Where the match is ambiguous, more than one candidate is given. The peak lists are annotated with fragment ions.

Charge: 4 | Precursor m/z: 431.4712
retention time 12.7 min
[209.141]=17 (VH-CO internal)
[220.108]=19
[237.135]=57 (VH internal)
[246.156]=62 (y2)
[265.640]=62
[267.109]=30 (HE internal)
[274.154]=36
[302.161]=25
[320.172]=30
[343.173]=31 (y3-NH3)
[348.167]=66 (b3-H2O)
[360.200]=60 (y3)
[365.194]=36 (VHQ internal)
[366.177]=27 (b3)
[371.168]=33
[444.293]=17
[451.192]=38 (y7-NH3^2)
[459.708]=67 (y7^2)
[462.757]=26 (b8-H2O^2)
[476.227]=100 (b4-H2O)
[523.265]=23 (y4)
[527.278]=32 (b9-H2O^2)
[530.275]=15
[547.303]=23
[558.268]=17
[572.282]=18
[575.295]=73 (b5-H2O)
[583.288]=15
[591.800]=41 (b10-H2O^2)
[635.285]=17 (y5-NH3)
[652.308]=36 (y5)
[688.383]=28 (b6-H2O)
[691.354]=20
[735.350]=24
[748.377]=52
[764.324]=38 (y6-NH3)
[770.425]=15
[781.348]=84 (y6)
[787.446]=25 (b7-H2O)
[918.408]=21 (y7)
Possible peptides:
1. EVHQVIVHEEYNAR 99%
PTMs: none; Molecular formula: C75H115N23O24; Error: +4.2 ppm; Share of listed intensity explained: 71%; Bonds covered: 7 of 13; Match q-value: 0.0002; Protein: Chymotrypsin-C-like (LOC113512770, A0ABM3MEE9); Organism: Galleria mellonella; Measured neutral mass: 1721.856 Da; Order taken from the database: E1-H3, Q4-V7, A13-R14

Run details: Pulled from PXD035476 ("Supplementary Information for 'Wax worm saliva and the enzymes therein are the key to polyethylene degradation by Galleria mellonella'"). Sample organism: Galleria mellonella. The sample: material: saliva; time: larva; medium: beeswax. Proteolysis: trypsin. The data come from Q Exactive HF.